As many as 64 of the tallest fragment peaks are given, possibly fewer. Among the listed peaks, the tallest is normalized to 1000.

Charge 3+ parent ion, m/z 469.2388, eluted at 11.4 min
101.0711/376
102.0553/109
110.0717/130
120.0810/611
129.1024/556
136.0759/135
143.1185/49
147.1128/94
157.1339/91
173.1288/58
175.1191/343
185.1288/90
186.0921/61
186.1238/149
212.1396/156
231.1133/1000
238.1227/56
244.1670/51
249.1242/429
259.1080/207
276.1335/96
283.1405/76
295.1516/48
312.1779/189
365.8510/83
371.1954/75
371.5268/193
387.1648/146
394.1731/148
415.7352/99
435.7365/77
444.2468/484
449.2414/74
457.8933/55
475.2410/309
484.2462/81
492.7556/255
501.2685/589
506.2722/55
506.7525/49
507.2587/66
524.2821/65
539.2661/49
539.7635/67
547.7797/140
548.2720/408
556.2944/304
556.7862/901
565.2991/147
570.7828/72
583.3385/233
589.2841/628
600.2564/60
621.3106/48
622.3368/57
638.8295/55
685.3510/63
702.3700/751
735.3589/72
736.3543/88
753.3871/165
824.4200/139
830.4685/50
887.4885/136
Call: EFQNGKLNYHR, 99%
Explained intensity: 59% | Backbone bonds with an ion: 10 of 10 | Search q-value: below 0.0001 | Organism: Methanococcus maripaludis
Fragment annotation: Q immonium (101.0711), a1 (102.0553), H immonium (110.0717), F immonium (120.0810), Y immonium (136.0759), y1 (175.1191), internal GK (186.1238), y3^2 (238.1227), a2 (249.1242), b2-18 (259.1080), internal FQ (276.1335), y2-17 (295.1516), y2 (312.1779), b3-18 (387.1648), y6^2 (415.7352), y7-17^2 (435.7365), y7^2 (444.2468), y3 (475.2410), y8-17^2 (492.7556), y8^2 (501.2685), y9-17^2 (556.7862), y9^2 (565.2991), y4 (589.2841), y10^2 (638.8295), y5 (702.3700), y6 (830.4685), y7 (887.4885)

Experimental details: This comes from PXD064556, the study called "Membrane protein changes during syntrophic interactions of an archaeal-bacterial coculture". Species listed for the study: Nitratidesulfovibrio vulgaris str. Hildenborough and Methanococcus maripaludis S2. Conditions of this sample: treatment: monoculture; material: whole cells; medium: CCMA medium, anaerobic, 37 °C; time: stationary phase. Cleavage enzyme: trypsin. Mass spectrometer: Orbitrap Exploris 480. Fragmentation method: HCD.